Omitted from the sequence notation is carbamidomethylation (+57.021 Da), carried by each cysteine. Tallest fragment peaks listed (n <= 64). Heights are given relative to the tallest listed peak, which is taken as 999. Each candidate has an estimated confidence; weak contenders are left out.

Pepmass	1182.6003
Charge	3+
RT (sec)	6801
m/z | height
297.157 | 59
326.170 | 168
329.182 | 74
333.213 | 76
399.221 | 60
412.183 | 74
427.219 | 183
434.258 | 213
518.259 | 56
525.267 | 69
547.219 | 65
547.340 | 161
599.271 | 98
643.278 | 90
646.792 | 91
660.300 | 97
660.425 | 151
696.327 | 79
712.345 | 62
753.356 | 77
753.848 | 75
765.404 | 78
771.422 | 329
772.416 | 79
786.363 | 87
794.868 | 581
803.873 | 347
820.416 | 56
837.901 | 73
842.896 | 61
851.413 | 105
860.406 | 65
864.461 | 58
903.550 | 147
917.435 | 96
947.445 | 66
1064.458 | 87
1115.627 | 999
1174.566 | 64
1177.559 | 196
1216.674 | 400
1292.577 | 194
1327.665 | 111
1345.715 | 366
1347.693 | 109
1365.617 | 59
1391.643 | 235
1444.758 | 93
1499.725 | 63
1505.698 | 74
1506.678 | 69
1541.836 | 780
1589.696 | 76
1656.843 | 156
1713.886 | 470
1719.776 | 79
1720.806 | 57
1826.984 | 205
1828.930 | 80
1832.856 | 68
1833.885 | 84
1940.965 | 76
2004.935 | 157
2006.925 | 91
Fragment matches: {"326.170": "internal-PVE", "329.182": "internal-NTI", "333.213": "y3", "399.221": "internal-IIGD", "427.219": "internal-PVET", "434.258": "y4", "518.259": "internal-LKEM[Oxidation]", "547.219": "b5", "547.340": "y5", "643.278": "b6-NH3", "646.792": "b11++", "660.300": "b6", "660.425": "y6", "696.327": "b12++", "753.356": "b13++", "771.422": "y15++", "794.868": "b14-H2O++", "803.873": "b14++", "820.416": "y16-NH3++", "851.413": "b15-H2O++", "860.406": "b15++", "903.550": "y9", "917.435": "b8", "1064.458": "b9", "1115.627": "y11", "1177.559": "b10", "1216.674": "y12", "1292.577": "b11", "1345.715": "y13", "1391.643": "b12", "1505.698": "b13", "1541.836": "y15", "1589.696": "b14-NH3", "1656.843": "y16", "1713.886": "y17", "1826.984": "y18", "1940.965": "b18-CH4SO", "2004.935": "b18"}
Candidates, best first:
  TAMENLKEM[Oxidation]IDVNTIIGDPVETPDGSVILTVSK | 99%
PTMs: oxidation on M9; Molecular formula: C152H257N37O55S2; Precursor mass error: -2.9 ppm; Protein match: YtfJ (BATR1942_12485, A0ABN3ZEK2); Location: 12-44; Protein's organism: Bacillus atrophaeus

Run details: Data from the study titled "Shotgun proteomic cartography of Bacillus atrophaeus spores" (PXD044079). Species of origin: Bacillus atrophaeus ATCC 9372. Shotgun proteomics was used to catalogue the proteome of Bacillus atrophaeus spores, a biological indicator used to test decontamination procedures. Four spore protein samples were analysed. Recorded for this sample: strain: ATCC 9372; material: spores; extract: SDS-PAGE single band, trypsin digest. Cleaved with trypsin. Instrument of acquisition: Q Exactive HF.